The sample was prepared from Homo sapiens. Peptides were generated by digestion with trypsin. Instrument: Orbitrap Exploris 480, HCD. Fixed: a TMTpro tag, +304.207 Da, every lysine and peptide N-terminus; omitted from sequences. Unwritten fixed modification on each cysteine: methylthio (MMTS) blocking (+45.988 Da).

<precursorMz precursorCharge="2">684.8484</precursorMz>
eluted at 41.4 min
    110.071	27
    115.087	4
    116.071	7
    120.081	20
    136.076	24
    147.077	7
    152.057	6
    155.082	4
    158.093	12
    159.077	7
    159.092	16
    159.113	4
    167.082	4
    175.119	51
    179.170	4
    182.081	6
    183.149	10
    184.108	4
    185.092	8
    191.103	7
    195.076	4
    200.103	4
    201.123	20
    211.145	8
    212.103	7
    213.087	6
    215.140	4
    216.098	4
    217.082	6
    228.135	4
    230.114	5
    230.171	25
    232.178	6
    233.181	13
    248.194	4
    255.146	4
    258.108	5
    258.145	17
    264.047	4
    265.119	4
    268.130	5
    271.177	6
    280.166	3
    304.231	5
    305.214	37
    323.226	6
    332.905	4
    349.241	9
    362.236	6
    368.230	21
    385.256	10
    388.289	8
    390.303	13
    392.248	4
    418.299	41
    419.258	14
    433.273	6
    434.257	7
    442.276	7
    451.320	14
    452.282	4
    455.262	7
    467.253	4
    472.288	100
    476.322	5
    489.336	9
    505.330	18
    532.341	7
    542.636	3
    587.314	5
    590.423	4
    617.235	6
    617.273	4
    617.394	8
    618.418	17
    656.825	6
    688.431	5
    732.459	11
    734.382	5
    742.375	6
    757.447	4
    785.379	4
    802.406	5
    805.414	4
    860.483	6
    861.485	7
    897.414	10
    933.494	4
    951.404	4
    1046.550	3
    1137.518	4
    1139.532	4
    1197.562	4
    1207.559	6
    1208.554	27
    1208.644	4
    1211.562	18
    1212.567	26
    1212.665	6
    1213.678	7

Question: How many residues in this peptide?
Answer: Number of residues: 9.

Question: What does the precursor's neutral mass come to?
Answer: Evaluating 2 × (m/z − 1.00728) gives 1367.682 Da.

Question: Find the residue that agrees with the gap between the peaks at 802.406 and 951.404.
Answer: Gap of 148.998 observed, consistent with residue mass 148.997 for cysteine (C) with methylthio (MMTS) blocking.

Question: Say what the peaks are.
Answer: 175.12 = y1 +R | 385.26 = y3 +PL | 472.29 = y4 +S | 587.31 = y5 +D | 802.41 = y7 +NT | 951.40 = y8 +C | 418.30 = b1 +L | 897.41 = b5 | 158.09 = y1-NH3 | 271.18 = y2-NH3 | 368.23 = y3-NH3 | 455.26 = y4-NH3 | 228.14 = y4-NH3++ | 785.38 = y7-NH3 | 390.30 = a1 | 305.21 = whole tag

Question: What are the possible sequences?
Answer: LCNTDSPLR (0.99)

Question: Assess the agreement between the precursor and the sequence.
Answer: Error -2.9 ppm vs. calculated m/z 684.8504.

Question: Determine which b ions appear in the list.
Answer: b1 and b5.

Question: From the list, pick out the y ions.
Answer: y1, y3, y4, y5, y7 and y8.